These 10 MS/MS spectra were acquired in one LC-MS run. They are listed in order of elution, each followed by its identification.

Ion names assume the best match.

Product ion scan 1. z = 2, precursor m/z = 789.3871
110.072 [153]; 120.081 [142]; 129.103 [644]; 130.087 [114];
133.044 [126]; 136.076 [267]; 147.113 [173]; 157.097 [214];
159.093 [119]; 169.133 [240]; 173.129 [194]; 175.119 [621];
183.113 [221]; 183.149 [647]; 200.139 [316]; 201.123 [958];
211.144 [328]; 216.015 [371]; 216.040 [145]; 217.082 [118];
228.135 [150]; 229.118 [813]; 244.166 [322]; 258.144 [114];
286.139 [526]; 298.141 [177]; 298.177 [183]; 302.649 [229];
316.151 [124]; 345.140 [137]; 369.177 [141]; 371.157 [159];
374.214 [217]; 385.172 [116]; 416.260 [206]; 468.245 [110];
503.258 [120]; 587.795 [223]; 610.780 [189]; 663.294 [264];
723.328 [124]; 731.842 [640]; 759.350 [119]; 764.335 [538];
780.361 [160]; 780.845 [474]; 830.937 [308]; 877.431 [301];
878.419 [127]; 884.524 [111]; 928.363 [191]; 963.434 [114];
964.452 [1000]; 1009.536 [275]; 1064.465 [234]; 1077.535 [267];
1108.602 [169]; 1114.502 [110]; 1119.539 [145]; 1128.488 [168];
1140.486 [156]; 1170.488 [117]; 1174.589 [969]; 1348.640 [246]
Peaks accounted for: y1 +R (175.119), y4 +AGA (374.214), y5 +E (503.258), y6 +C[Carbamidomethyl] (663.294), y7 +T (764.335), y8 +L (877.431), y9 +S (964.452), y10 +I (1077.535), y11 +P (1174.589), y11^2 (587.795), y13 +SS (1348.640), b2 +VE (229.118), b3 +S (316.151), b3-18 (298.141), b4-18 (385.172), a2 (201.123), int. PI-28 (183.149), int. PI (211.144), int. ES (217.082), int. SPI (298.177), immonium C(cam) (133.044)
Interpretation: VESSPISLTC[Carbamidomethyl]EAGAR picked at isotope +1
Probability: 99%
Molecular formula: C64H109N19O25S | Share of listed intensity explained: 47%

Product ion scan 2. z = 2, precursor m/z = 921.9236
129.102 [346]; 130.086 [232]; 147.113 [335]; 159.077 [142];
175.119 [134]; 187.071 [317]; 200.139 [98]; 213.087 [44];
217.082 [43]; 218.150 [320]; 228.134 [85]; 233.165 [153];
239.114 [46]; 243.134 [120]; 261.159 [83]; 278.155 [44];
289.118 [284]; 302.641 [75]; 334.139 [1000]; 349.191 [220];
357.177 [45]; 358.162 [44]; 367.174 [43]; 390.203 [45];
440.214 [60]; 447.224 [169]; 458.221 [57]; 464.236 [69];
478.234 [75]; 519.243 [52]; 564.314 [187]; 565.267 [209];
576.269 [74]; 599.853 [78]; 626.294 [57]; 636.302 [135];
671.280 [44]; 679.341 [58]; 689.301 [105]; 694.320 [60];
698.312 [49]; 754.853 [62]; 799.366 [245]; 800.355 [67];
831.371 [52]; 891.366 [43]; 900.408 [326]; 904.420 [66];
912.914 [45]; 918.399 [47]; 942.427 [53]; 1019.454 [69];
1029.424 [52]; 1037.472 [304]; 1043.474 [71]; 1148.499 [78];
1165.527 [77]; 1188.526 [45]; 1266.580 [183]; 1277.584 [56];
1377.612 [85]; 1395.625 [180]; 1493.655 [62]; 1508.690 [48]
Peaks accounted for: y1 +K (147.113), y2 +A (218.150), y3 +M (349.191), y4 +E (478.234), y5 +S (565.267), y6 +A (636.302), y7 +Y (799.366), y8 +T (900.408), y9 +H (1037.472), y9^2 (519.243), y10 +Q (1165.527), y11 +T (1266.580), y12 +E (1395.625), y12^2 (698.312), y13 +I (1508.690), y13^2 (754.853), b2 +DA (187.071), b3 +F (334.139), b4 +I (447.224), b5 +E (576.269), b8 +TQH (942.427), b9 +T (1043.474), b11 +YA (1277.584), b13 +SE (1493.655), y1-18 (129.102), y1-17 (130.086), y2-18 (200.139), y9-18 (1019.454), y10-17 (1148.499), y12-18 (1377.612), y12-18^2 (689.301), b10-18 (1188.526), a2 (159.077), p-17^2 (912.914), int. SE (217.082), int. FI-28 (233.165), int. HT (239.114), int. IE (243.134), int. FI (261.159), int. TQH (367.174), int. FIE (390.203)
Interpretation: DAFIETQHTYASEMAK picked at isotope +1
Probability: 99%
Molecular formula: C80H120N20O28S | Share of listed intensity explained: 79%

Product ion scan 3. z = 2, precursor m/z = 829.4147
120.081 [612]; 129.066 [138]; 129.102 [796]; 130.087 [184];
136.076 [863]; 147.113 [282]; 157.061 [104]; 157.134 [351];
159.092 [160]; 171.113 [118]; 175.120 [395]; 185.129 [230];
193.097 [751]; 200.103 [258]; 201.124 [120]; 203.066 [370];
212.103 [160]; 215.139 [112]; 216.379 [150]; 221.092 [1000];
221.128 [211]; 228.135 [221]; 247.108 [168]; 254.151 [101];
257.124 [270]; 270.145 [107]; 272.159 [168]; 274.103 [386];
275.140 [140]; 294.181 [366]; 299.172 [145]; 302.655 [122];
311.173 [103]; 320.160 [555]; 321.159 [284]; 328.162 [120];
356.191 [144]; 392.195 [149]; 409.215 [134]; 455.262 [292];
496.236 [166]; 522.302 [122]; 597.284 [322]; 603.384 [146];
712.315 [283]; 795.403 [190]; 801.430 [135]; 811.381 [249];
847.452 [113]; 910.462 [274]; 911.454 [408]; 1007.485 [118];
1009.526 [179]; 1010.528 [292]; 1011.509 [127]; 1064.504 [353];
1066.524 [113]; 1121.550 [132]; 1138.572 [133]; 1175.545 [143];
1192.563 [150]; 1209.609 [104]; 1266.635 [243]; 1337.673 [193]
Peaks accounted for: y1 +K (147.113), y2 +F (294.181), y3 +D (409.215), y4 +S (496.236), y5 +T (597.284), y6 +D (712.315), y7 +V (811.381), y8 +V (910.462), y9 +V (1009.526), y10 +Q[Deamidated] (1138.572), y11 +A (1209.609), y12 +G (1266.635), y13 +A (1337.673), b2 +GY (221.092), b3 +V (320.160), y1-18 (129.102), y1-17 (130.087), y10-17 (1121.550), y11-17 (1192.563), a2 (193.097), int. AG (129.066), int. VA (171.113), int. AGA (200.103), int. SD (203.066), int. VAG (228.135), int. VAGA (299.172), immonium F (120.081), immonium Y (136.076), y9 13C (1010.528)
Interpretation: GYVAGAQ[Deamidated]VVVDTSDFK picked at isotope +1
Probability: 90%
Molecular formula: C74H113N17O26 | Share of listed intensity explained: 59%

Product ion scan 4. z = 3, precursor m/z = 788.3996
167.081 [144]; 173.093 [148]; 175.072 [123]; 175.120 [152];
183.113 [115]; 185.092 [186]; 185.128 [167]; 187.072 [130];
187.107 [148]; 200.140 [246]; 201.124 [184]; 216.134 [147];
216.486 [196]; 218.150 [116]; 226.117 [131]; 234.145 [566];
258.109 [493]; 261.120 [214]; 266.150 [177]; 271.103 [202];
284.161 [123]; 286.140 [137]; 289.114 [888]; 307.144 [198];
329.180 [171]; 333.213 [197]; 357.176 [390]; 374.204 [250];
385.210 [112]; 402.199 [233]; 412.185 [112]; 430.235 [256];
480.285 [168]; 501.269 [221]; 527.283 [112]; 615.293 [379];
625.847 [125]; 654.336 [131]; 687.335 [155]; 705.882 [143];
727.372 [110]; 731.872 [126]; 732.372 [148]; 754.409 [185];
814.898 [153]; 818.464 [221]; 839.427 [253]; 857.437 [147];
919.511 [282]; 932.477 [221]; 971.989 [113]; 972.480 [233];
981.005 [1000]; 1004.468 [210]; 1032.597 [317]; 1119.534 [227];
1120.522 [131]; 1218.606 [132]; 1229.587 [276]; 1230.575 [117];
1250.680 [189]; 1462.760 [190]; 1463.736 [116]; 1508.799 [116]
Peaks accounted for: y2 +SK (234.145), y3 +V (333.213), y4 +F (480.285), y11 (1250.680), y11^2 (625.847), y13 +PD (1462.760), y13^2 (731.872), y15^2 +TN (839.427), y17^2 +SV (932.477), y18^2 +P (981.005), b2 +SS (175.072), b3 +N (289.114), b4 +L (402.199), y2-18 (216.134), y18-18^2 (971.989), y18-17^2 (972.480), b3-18 (271.103), a3 (261.120), a4 (374.204), int. PSV-18 (266.150), int. PSV (284.161), int. DGL (286.140), int. PSVT (385.210), y13^2 13C (732.372)
Interpretation: SSNLPSVTNPDGLREDTVFVSK picked at isotope +1
Probability: 90%
Molecular formula: C101H164N28O37 | Share of listed intensity explained: 45%

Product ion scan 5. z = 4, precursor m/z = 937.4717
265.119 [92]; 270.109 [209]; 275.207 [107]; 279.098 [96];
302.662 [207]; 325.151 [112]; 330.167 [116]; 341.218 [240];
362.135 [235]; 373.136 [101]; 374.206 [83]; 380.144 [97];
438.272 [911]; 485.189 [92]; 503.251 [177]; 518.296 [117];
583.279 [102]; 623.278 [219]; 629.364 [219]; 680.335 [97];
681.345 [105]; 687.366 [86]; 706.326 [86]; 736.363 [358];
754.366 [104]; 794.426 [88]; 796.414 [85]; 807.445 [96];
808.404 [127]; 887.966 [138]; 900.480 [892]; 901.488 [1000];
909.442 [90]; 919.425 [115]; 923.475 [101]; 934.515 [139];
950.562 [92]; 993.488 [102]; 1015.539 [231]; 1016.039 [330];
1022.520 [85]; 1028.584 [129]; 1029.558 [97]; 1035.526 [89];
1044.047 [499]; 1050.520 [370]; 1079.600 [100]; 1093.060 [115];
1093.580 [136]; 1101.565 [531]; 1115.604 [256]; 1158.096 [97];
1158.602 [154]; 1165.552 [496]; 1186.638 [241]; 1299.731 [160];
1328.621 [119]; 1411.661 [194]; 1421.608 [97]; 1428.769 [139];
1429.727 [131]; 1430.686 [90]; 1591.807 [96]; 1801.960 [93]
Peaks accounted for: y2 +KK (275.207), y5 +PQE (629.364), y8 +PSS (900.480), y9 +K (1028.584), y10 +S (1115.604), y11 +A (1186.638), y12 +L (1299.731), y13 +E (1428.769), y14 +Y (1591.807), y14^2 (796.414), y16 +PL (1801.960), y16^2 (901.488), y18^2 +PM (1015.539), y19^2 +G (1044.047), y20^2 +D (1101.565), y21^2 +I (1158.096), b4 (373.136), b6 +IH (623.278), b7 +I (736.363), b10 +SNI (1050.520), b11 +D (1165.552), b11^2 (583.279), b12 +Y (1328.621), y19-17^2 (1035.526), y20-17^2 (1093.060), b9-18 (919.425), b13-18 (1411.661), b13-18^2 (706.326), int. YT (265.119), int. DGP (270.109), int. DY (279.098), int. TID (330.167), int. DYT-18 (362.135), int. PLY (374.206), int. DYT (380.144), int. PLYE (503.251), y18^2 13C (1016.039), y21^2 13C (1158.602)
Interpretation: GDAEIHISNIDYTIDGPMPLYELASKPSSPQEKK picked at isotope +3
Probability: 99%
Molecular formula: C165H259N41O56S | Share of listed intensity explained: 70%

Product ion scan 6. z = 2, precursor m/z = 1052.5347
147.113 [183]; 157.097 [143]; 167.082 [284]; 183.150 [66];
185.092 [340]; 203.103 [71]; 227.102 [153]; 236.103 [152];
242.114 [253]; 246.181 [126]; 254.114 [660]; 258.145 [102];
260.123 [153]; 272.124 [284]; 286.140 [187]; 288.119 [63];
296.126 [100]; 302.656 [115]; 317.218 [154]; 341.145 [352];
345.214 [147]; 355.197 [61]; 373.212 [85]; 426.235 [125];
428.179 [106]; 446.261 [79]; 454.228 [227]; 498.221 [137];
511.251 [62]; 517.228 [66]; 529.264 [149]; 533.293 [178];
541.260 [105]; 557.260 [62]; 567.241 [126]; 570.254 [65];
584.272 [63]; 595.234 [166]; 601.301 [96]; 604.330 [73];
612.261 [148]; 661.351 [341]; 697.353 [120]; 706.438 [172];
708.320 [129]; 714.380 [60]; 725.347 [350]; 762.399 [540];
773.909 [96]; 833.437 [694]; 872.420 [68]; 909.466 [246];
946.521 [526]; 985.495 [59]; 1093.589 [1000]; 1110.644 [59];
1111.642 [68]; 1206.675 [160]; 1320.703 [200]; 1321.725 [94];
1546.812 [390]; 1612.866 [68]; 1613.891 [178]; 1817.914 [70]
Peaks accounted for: y1 +K (147.113), y2 +V (246.181), y3 +A (317.218), y4 +E (446.261), y5 +S (533.293), y6 +A (604.330), y7 +G (661.351), y8 +T (762.399), y9 +A (833.437), y10 +L (946.521), y11 +F (1093.589), y12 +I (1206.675), y15 +PEN (1546.812), y15^2 (773.909), y18 +PSS (1817.914), y18^2 (909.466), b3 +DGI (286.140), b6 +PSS (557.260), a3 (258.145), a6 (529.264), int. PS-28 (157.097), int. PS-18 (167.082), int. PS (185.092), int. PE (227.102), int. PSS-18 (254.114), int. PSS (272.124), int. ASE (288.119), int. PEN (341.145), int. GIPS (355.197), int. SPEN (428.179), int. PENI (454.228), int. PSSPE (498.221), int. PENIF (601.301), int. PSSPEN (612.261), int. PENIFL (714.380)
Interpretation: DGIPSSPENIFLATGASEAVK picked at isotope +1
Probability: 99%
Molecular formula: C92H147N23O33 | Share of listed intensity explained: 71%

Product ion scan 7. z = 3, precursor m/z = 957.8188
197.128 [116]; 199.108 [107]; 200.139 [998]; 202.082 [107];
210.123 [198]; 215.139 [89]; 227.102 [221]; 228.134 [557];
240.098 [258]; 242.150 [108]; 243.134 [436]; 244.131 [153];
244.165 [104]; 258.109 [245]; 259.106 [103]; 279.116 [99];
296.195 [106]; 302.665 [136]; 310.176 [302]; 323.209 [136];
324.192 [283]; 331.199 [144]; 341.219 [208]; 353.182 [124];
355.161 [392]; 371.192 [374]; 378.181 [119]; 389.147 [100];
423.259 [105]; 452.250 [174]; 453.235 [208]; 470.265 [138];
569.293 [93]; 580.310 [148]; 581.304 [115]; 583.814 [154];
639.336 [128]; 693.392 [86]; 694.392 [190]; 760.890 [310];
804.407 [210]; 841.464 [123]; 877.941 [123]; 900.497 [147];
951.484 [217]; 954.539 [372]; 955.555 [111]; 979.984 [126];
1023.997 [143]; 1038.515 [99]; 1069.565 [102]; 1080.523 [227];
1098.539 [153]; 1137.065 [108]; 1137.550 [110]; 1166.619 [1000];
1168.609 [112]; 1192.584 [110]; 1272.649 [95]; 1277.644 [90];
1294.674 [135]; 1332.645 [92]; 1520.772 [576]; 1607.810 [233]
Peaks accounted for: y2 +YK (310.176), y3 +I (423.259), y5 +RD (694.392), y6 +F (841.464), y7 +L (954.539), y8 +D (1069.565), y9 +P (1166.619), y9^2 (583.814), y10 +Q (1294.674), y12 +PE (1520.772), y12^2 (760.890), y13 +S (1607.810), y13^2 (804.407), y14^2 +F (877.941), y15^2 +F (951.484), y16^2 +G (979.984), y18^2 +NS (1080.523), y19^2 +L (1137.065), b2 +QV (228.134), b3 +L (341.219), b4 +E (470.265), y10-17 (1277.644), y10-17^2 (639.336), y20-17^2 (1192.584), b2-18 (210.123), b3-18 (323.209), b3-17 (324.192), b4-18 (452.250), b4-17 (453.235), b5-18 (580.310), b6-18 (693.392), b12-18 (1332.645), a2 (200.139), int. PE-28 (199.108), int. NS (202.082), int. LE-28 (215.139), int. PE (227.102), int. EQ-18 (240.098), int. QL (242.150), int. LE (243.134), int. EQ (258.109), int. LEQ-18 (353.182), int. PEQ (355.161), int. LEQ (371.192)
Interpretation: QVLEQLNSGFFSPEQPDLFRDIYK picked at isotope +1
Probability: 99%
Molecular formula: C132H196N32O40 | Share of listed intensity explained: 82%

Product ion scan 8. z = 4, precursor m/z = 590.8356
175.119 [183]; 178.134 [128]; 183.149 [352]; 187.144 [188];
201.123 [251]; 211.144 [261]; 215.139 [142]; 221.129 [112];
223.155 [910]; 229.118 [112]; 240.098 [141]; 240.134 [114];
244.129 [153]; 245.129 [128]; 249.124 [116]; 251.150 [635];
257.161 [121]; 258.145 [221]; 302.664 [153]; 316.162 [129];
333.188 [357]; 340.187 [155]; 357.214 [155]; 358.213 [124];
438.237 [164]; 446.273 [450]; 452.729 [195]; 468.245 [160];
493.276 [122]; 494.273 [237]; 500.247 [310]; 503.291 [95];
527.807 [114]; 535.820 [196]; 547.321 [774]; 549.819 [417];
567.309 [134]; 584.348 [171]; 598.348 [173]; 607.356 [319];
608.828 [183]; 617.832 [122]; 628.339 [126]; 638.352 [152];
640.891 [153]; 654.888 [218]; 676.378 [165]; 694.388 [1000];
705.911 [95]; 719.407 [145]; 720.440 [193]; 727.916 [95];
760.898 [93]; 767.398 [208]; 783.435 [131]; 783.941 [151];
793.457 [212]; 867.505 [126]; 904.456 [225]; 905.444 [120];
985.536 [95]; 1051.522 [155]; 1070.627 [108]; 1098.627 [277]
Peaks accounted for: y1 +R (175.119), y3 +TG (333.188), y4 +I (446.273), y5 +T (547.321), y6 +F (694.388), y7 +V (793.457), b4 (500.247), b5 +K (628.339), b8^2 +PFL (493.276), b9 +L (1098.627), b9^2 (549.819), b10^2 +P (598.348), b11^2 +I (654.888), b12^2 +E (719.407), b13^2 +Q (783.435), b16^3 +VFT (638.352), y3-17 (316.162), y6-18 (676.378), int. PIE (340.187), int. LDK (357.214), int. PFL (358.213), int. PIEQ (468.245), b13^2 13C (783.941)
Interpretation: RDLDKPFLLPIEQVFTITGR picked at isotope +2
Probability: 99%
Molecular formula: C109H176N28O30 | Share of listed intensity explained: 44%

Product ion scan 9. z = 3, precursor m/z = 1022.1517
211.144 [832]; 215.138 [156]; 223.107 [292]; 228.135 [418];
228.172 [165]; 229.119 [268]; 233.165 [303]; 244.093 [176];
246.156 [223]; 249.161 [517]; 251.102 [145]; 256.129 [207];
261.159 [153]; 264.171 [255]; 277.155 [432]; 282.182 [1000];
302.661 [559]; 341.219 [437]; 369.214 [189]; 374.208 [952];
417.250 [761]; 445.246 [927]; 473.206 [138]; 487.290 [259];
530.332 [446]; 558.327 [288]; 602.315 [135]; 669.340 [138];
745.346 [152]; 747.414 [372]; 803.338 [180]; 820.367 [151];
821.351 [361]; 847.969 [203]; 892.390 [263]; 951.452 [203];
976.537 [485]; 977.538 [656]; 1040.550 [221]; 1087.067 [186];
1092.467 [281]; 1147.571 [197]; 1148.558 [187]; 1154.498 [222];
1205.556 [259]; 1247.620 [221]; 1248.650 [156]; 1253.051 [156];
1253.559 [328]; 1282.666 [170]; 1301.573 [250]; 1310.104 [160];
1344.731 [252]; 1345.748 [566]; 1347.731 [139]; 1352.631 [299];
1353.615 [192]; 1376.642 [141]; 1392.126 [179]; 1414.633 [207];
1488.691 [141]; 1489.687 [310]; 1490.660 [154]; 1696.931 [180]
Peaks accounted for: y8 (821.351), y9 +A (892.390), y11 +AE (1092.467), y12 +L (1205.556), y13 +F (1352.631), y14 +H (1489.687), y14^2 (745.346), y24^2 (1253.559), y25^2 +L (1310.104), b3 +API (282.182), b4 +Y (445.246), b5 +L (558.327), b13 (1376.642), y8-18 (803.338), y25-17^2 (1301.573), b3-18 (264.171), a4 (417.250), int. PIY (374.208)
Interpretation: APIYLGSSEDVDEVVHFLAEAGKGDN[Deamidated]C[Carbamidomethyl]VA picked at isotope +1
Probability: 90%
Molecular formula: C133H203N33O48S | Share of listed intensity explained: 37%

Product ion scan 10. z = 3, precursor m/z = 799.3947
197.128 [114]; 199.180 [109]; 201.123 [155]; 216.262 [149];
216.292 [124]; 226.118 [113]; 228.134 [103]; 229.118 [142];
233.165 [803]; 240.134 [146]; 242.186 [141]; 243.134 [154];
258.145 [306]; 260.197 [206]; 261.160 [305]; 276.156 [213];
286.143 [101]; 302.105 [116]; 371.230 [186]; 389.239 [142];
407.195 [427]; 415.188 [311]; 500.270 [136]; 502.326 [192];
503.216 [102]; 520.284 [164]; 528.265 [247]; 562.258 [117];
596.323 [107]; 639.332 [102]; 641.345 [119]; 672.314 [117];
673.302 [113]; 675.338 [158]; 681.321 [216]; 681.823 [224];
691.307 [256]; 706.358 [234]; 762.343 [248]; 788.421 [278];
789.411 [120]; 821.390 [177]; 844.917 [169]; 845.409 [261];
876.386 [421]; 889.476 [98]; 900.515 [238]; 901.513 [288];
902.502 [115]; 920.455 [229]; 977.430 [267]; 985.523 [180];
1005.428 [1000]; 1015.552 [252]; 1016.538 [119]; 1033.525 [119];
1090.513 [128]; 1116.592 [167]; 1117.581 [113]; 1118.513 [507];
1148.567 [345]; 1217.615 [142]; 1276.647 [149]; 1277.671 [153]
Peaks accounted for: y2 +EK (276.156), y3 +M (407.195), y4 +I (520.284), y5 +W (706.358), y6 +D (821.390), y7 +V (920.455), y8 +L (1033.525), y9 +D (1148.567), y10 +K (1276.647), b3 +ERE (415.188), b4 +F (562.258), b5 +E (691.307), b6 +A (762.343), b7 +N (876.386), b8 +E (1005.428), b8^2 (503.216), b9 +I (1118.513), b11^2 +KD (681.321), b14^2 +LVD (844.917), y2-18 (258.145), b5-18 (673.302), b11-18^2 (672.314), a8 (977.430), a9 (1090.513), int. DL-28 (201.123), int. DL (229.118), int. IK (242.186), int. EI (243.134), int. EIK (371.230), b11^2 13C (681.823)
Interpretation: EREFEANEIKDLVDWIMEK picked at isotope +2
Probability: 98%
Molecular formula: C106H164N26O35S | Share of listed intensity explained: 55%

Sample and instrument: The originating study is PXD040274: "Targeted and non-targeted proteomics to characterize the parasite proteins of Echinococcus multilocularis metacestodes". The analysed material came from Echinococcus multilocularis. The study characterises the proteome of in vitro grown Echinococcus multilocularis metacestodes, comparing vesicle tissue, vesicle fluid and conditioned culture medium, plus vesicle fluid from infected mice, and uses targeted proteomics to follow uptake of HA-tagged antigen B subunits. The enzyme used for digestion was trypsin. Fragmentation = HCD.